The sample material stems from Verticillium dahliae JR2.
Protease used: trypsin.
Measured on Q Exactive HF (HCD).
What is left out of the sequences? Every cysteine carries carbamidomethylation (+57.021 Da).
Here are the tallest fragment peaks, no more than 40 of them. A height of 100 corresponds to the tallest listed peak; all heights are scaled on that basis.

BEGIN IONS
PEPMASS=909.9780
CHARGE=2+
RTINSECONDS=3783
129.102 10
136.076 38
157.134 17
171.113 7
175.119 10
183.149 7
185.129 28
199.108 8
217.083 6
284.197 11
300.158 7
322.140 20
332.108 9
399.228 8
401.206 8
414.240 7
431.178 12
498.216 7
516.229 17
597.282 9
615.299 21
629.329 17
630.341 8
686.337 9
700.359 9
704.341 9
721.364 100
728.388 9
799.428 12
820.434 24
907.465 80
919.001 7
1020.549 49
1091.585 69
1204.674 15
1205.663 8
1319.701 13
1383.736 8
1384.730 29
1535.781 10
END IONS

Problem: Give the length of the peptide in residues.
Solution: It has 18 residues.

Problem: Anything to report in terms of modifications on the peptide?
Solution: No, nothing to report.

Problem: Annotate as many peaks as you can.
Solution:
- imm Y, 136.08
- a(2), 157.13
- y(1), 175.12
- b(2), 185.13
- int DT, 217.08
- b(3), 284.20
- int DIA, 300.16
- int GTY, 322.14
- int DTD, 332.11
- b(4), 399.23
- int TDIA, 401.21
- int VDTD, 431.18
- b(6), 615.30
- y(7)-NH3, 704.34
- y(7), 721.36
- b(7), 728.39
- b(8), 799.43
- y(8), 820.43
- y(9), 907.47
- y(10), 1020.55
- y(11), 1091.59
- y(12), 1204.67
- y(13), 1319.70
- y(15), 1535.78

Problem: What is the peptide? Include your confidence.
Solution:
  ALVDTDIAISVPAGTYGR | 90%

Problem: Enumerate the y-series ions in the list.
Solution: y1, y7, y8, y9, y10, y11, y12, y13 and y15.